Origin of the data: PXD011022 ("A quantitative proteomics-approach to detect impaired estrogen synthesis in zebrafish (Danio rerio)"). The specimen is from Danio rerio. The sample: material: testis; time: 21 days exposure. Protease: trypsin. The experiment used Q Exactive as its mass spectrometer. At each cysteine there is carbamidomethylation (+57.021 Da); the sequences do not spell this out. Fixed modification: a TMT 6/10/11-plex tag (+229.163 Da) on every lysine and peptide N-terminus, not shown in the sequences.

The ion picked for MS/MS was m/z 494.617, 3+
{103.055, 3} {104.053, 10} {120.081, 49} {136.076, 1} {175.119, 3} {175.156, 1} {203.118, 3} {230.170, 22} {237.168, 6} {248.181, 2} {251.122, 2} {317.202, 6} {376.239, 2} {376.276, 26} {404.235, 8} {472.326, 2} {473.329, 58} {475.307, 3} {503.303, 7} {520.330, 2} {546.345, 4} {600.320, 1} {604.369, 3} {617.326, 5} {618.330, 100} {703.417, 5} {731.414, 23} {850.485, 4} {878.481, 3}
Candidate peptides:
1) SSVDLFMPK - 99%
Mods: only the fixed ones; Elemental formula: C62[13C]8H114N12[15N]2O18S; Explained intensity: 92%; Bonds covered: 8 of 8; Observed mass: 1480.829 Da
Peak annotations: 104.053 Imm-M, 120.081 Imm-F, 230.170 cleaved tag, 237.168 y(2)(2+), 317.202 b(1), 376.239 a(2), 376.276 y(1), 404.235 b(2), 473.329 y(2), 475.307 a(3), 503.303 b(3), 600.320 b(4)-H2O, 604.369 y(3), 618.330 b(4), 703.417 a(5), 731.414 b(5), 850.485 a(6), 878.481 b(6)